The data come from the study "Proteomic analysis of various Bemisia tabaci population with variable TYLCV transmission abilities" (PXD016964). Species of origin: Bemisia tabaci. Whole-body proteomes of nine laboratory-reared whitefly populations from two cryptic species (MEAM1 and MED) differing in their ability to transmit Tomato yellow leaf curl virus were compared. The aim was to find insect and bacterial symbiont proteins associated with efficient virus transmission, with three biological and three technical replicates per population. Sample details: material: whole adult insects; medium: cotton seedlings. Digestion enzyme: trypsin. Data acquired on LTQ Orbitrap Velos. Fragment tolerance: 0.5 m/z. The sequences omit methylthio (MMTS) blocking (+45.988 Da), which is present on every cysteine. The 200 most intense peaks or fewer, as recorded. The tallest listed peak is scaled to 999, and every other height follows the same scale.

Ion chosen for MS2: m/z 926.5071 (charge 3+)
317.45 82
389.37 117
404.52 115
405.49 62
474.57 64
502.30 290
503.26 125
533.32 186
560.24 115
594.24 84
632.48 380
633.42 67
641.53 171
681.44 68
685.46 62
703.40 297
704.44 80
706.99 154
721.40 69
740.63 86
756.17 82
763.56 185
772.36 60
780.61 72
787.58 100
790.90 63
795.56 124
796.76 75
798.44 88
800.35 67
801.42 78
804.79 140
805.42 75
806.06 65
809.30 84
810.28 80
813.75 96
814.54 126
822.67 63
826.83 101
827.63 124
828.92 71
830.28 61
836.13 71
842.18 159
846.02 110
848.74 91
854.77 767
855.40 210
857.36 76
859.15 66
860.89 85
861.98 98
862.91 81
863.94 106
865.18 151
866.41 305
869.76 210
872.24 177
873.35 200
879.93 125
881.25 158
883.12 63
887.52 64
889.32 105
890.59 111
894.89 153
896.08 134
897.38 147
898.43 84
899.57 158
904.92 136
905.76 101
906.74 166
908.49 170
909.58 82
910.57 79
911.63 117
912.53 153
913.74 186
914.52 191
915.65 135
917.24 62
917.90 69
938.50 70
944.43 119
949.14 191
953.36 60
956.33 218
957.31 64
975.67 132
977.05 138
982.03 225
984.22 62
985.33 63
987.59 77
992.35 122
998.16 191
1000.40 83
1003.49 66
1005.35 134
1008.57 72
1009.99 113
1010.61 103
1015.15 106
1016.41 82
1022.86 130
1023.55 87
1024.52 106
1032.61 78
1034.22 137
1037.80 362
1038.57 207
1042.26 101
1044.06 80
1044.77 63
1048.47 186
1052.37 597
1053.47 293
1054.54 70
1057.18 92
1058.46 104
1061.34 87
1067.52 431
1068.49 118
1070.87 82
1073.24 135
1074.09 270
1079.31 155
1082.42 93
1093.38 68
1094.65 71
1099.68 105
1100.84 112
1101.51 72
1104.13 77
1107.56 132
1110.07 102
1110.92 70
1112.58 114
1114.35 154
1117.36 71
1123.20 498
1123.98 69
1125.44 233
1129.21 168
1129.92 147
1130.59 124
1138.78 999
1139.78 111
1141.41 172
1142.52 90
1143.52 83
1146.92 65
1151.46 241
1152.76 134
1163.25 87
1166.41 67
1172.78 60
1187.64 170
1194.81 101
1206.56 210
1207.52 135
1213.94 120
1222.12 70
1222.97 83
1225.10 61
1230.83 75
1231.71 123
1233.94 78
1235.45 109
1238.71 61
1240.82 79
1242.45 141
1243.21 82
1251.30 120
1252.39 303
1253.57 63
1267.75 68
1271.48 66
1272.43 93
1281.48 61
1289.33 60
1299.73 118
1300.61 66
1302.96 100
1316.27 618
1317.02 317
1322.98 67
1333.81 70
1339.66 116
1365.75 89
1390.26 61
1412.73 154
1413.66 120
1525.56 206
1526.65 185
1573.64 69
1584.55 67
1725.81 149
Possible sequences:
  FQLIPSGAVEVSALLTVDAYAVESGIK (very strong, 99%)
Chemical formula: C127H205N29O40 | Error: +3.5 ppm
Fragment matches:
b4 502.30
b4+i 503.26
y5 533.32
y6 632.48
y6+i 633.42
y7 703.40
y7+i 704.44
b14^2 706.99
b15^2 763.56
b17-H2O^2 854.77
y8 866.41
b20^2 1037.80
y10 1052.37
y10+i 1053.47
b22^2 1123.20
y23^2 1138.78
b11 1141.41
b11+i 1142.52
y11 1151.46
b23^2 1187.64
y12 1252.39
y12+i 1253.57
b13 1299.73
b13+i 1300.61
b26^2 1316.27
y13 1365.75
b14 1412.73
b14+i 1413.66
b17 1725.81